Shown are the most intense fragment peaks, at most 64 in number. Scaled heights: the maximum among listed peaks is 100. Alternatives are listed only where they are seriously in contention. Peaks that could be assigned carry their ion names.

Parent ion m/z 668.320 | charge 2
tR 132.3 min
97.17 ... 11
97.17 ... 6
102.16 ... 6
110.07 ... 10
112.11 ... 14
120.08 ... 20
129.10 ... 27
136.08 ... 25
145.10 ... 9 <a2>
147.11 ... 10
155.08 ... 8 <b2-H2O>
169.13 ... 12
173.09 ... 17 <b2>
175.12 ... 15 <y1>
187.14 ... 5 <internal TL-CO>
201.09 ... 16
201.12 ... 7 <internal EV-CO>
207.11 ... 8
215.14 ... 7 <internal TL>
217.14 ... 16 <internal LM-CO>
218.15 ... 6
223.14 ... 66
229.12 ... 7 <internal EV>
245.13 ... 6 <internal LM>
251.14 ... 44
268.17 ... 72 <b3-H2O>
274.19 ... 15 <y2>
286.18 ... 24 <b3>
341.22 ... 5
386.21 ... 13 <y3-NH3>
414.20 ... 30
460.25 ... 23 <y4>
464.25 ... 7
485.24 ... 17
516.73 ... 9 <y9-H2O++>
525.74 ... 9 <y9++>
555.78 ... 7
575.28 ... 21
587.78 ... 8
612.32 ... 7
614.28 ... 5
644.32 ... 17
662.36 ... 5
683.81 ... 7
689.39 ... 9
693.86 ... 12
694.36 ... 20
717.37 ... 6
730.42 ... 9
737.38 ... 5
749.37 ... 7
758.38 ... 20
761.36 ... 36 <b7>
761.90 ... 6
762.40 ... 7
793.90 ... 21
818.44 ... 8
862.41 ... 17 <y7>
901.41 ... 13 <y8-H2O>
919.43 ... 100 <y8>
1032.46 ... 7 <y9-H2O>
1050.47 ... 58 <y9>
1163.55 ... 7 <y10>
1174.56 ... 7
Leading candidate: ATLMGTWDGEVR - 99%
Mods: none
Elemental formula: C57H90N16O19S
Explained intensity: 47%
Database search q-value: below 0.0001
Protein match: Ubiquitin carboxyl-terminal hydrolase (Usp5, Q9VZU7)
Position in protein: 168-179
Organism: Drosophila melanogaster
Measured neutral mass: 1334.625 Da
Residues whose order the peaks leave open: A1-T2, T6-W7, G9-E10

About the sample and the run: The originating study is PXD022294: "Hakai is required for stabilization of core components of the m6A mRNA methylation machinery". Source organism: Drosophila melanogaster. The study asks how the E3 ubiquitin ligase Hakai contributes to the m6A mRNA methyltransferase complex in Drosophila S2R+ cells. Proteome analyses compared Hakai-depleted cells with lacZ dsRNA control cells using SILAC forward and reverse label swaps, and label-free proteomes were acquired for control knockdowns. Conditions of this sample: strain: S2R+; material: cells; genotype: control knockdown (lacZ dsRNA). Proteolytic enzyme: trypsin. Acquired on Q Exactive Plus with HCD.